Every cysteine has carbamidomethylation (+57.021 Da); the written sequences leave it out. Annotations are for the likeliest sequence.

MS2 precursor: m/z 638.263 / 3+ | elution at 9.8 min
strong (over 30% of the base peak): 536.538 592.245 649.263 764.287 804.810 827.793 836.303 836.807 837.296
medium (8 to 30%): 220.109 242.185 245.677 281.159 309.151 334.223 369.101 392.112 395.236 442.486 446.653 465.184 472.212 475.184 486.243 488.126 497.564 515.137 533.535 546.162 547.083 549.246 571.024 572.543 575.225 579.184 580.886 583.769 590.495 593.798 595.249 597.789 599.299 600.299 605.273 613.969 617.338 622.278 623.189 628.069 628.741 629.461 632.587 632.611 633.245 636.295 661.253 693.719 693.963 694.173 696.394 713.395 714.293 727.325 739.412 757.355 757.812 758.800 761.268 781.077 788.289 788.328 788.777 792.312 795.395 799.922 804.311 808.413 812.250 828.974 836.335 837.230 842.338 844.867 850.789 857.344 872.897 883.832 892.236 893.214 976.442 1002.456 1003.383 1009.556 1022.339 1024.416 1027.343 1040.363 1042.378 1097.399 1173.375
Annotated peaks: 592.245: y4, 649.263: y5, 764.287: y6, 1040.363: y8, 836.303: y13++, 242.185: b2, 713.395: b6, 1002.456: b8, 575.225: y4-NH3, 1022.339: y8-H2O, 827.793: y13-NH3++, 632.587: parent-NH3+++, 309.151: PPN internal, 472.212: PPNY internal, 836.807: y13++ M+1
Proposed peptides:
#1 LKPPNYCEM[+15.9949]DGQCER (0.99)
Modified residues: oxidation on M9
Molecular formula: C77H121N23O28S3
Calculated mass: 1911.7914 Da
Backbone bonds with an ion: 7 of 14
Precursor neutral mass: 1911.767 Da
Residues whose order the peaks leave open: L1-K2, P3-Y6, Q12-R15

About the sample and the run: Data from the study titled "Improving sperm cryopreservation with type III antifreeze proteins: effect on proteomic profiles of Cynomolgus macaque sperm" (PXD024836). Conditions of this sample: organism: Macaca fascicularis; material: sperm. The sample was digested using trypsin. The instrument in this experiment was timsTOF Pro.